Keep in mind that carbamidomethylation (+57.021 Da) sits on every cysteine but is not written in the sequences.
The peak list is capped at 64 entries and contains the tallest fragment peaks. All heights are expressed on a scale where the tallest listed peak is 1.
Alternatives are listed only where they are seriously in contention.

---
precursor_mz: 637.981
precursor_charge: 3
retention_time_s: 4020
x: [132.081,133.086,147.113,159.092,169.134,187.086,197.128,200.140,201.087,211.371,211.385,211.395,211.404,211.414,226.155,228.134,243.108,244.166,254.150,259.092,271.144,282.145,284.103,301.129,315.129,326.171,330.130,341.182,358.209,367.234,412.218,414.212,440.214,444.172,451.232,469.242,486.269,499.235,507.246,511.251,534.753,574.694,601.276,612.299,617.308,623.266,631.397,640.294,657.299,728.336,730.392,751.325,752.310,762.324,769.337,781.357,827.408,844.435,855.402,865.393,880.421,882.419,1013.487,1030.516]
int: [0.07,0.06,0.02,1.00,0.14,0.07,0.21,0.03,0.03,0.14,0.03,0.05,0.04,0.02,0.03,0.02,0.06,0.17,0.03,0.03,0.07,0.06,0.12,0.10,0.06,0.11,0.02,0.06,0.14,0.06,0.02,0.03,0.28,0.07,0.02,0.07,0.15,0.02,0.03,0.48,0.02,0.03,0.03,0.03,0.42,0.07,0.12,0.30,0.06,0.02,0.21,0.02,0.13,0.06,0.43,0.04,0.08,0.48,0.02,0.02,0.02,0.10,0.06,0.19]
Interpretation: [Delta:H(2)C(2)]-VAENAEELWNLMQNPK, very likely, 90%
Monoisotopic mass: 1910.9196 Da
Intensity explained: 82%
Bond coverage: 14 of 15
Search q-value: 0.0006
Peak identities:
147.113 y1
244.166 y2
358.209 y3
486.269 y4
617.308 y5
730.392 y6
844.435 y7
1030.516 y8
197.128 b2
326.171 b3
440.214 b4
511.251 b5
640.294 b6
769.337 b7
882.419 b8
226.155 y2-H2O
341.182 y3-NH3
469.242 y4-NH3
827.408 y7-NH3
414.212 y7-NH3++
1013.487 y8-NH3
507.246 y8-NH3++
623.266 b6-NH3
751.325 b7-H2O
752.310 b7-NH3
865.393 b8-NH3
169.134 a2
412.218 a4
612.299 a6
200.140 internal-NL-CO
201.087 internal-AE
228.134 internal-NL
243.108 internal-QN
259.092 internal-EE
301.129 internal-WN
315.129 internal-AEN
330.130 internal-AEE
444.172 internal-ENAE
159.092 Imm-W

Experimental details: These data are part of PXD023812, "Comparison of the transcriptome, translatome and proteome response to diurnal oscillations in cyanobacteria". The sample was prepared from Synechocystis sp. PCC 6803 substr. GT-I. The sample: strain: PCC 6803 substrain GT-I; material: cells; medium: BG-11; setting: turbidostat photobioreactor, artificial day-night light regime, 7% CO2. The enzyme used for digestion was trypsin. Instrument: Q Exactive HF, HCD.